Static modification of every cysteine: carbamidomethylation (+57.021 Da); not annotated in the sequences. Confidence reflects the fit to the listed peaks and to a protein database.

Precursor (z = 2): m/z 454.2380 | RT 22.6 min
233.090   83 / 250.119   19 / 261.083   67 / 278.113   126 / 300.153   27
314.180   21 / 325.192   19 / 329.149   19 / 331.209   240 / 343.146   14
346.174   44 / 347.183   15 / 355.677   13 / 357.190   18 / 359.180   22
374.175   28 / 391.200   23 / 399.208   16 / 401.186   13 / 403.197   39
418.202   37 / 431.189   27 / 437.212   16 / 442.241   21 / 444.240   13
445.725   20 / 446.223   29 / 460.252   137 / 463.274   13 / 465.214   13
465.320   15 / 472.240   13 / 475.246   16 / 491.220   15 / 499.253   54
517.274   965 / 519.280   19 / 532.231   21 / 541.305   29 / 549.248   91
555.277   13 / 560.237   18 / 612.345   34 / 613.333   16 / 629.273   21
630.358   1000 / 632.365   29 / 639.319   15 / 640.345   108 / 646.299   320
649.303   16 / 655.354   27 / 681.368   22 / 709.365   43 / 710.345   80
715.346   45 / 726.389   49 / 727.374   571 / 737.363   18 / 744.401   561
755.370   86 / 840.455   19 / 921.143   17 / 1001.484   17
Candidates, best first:
* YNLGEVGR (prob. 99%)
PTMs: none; Formula: C39H62N12O13; Monoisotopic mass: 906.4559 Da; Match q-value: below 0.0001; From protein: DNA-directed RNA polymerase subunit beta (rpoB, A5FIJ3); Organism: Flavobacterium johnsoniae; Residues the ladder does not order: V6-R8
Ions assigned: 250.12 = a2, 278.11 = b2, 314.18 = y3-17, 331.21 = y3, 374.18 = b3-17, 391.20 = b3, 431.19 = b4-17, 442.24 = y4-18, 445.73 = precursor-17^2, 460.25 = y4, 517.27 = y5, 560.24 = b5-17, 612.35 = y6-18, 613.33 = y6-17, 630.36 = y6, 715.35 = b7-18, 726.39 = y7-18, 727.37 = y7-17, 744.40 = y7

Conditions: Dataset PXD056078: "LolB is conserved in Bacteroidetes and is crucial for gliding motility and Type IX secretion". The analysed material came from Flavobacterium johnsoniae. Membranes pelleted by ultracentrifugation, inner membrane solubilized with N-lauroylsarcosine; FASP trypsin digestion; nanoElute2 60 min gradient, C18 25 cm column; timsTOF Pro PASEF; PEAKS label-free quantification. Cleavage enzyme: trypsin. MS instrument: timsTOF Pro.